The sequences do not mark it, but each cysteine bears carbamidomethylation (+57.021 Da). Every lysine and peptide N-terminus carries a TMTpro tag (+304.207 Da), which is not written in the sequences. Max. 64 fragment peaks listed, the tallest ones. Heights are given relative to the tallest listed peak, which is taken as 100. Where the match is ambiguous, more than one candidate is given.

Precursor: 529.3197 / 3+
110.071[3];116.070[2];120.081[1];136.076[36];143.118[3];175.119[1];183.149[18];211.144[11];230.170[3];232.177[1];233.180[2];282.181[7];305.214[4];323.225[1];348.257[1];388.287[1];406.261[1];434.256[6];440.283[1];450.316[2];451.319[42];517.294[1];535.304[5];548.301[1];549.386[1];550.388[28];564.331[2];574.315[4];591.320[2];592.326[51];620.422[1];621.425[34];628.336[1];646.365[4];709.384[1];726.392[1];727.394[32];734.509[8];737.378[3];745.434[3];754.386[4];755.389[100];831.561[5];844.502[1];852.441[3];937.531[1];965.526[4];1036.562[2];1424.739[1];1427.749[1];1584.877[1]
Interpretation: ETGYPLAVK, 0.99
Monoisotopic mass: 1584.9372 Da; Precursor error: +0.0 ppm; Matched intensity: 89%; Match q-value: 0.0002; Source protein: Ubiquitin carboxyl-terminal hydrolase (Usp5, A6ILL7)
Peaks accounted for: Y immonium 136.076, internal-PL-28 183.149, internal-PL 211.144, internal-PLA 282.181, cleaved tag 305.214, a1 406.261, b1 434.256, y1 451.319, b2-18 517.294, b2 535.304, y2 550.388, a3 564.331, b3-18 574.315, b3 592.326, y3 621.425, a4 727.394, y4 734.509, b4-18 737.378, b4 755.389, y5 831.561, b5 852.441, a6 937.531, b6 965.526, b7 1036.562

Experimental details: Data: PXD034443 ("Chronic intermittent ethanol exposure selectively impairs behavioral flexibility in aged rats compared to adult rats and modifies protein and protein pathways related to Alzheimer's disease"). This one is from Rattus norvegicus. Recorded for this sample: material: hippocampus; time: aged (70 weeks old at start); tmt mix: ethanol gavage and water gavage rats; fraction: 17. For digestion, trypsin was used. Data were collected on Q Exactive HF.